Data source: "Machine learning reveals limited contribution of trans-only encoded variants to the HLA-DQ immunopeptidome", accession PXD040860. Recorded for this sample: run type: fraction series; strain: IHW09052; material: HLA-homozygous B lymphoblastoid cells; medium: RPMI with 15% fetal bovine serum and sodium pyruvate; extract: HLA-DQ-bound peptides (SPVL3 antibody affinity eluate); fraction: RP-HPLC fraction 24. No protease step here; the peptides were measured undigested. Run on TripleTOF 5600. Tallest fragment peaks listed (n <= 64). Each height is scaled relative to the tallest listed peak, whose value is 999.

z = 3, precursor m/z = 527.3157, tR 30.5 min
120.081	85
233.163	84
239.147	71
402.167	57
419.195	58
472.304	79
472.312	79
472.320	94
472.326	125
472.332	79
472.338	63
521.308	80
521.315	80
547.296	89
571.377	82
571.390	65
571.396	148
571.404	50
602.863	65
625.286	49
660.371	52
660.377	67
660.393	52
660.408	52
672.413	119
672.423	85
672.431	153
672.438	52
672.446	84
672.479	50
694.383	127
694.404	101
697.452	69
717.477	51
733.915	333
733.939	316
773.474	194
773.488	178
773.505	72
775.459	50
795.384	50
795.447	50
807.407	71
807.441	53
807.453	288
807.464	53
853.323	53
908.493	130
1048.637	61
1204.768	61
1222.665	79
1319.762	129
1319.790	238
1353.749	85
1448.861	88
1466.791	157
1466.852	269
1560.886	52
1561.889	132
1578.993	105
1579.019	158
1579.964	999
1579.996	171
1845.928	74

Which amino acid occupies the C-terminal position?
Leucine or isoleucine, i.e. L/I.

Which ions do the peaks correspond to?
472.326 is y4, 571.390 is y5 +V, 672.438 is y6 +T, 773.488 is y7 +T, 1048.637 is y9 +FK, 1204.768 is y10 +R, 1319.790 is y11 +D, 660.393 is y11 2+, 1466.852 is y12 +F, 733.939 is y12 2+, 807.453 is b6, 908.493 is b7 +T, 1448.861 is b12, 233.163 is a2, 521.315 is parent-H2O 3+, 547.296 is DRFK internal, 120.081 is imm. F

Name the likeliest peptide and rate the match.
IFDRFKTTVARLI (firm, 99%)